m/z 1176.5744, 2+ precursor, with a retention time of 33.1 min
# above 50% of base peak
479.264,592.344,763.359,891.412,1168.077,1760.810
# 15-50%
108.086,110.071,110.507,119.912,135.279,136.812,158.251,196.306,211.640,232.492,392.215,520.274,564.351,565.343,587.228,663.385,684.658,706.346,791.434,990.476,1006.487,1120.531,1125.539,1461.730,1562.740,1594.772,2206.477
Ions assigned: 110.07 imm. H, 392.22 y4, 479.26 b4, 520.27 y6, 564.35 a5, 592.34 b5, 663.39 b6, 706.35 y8, 763.36 y9, 791.43 b7, 891.41 y11, 990.48 y12, 1168.08 p-17^2, 1461.73 b13, 1760.81 y19
Hits:
1. IVEHLAQGEQQEVGAGGEGASASK - 90%
Formula: C97H158N30O38
Theoretical neutral mass: 2351.1353 Da
Bonds covered: 10 of 23
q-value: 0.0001
Measured neutral mass: 2351.134 Da

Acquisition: The protease here was trypsin. The mass spectrometer used was Q Exactive, with HCD as the fragmentation method.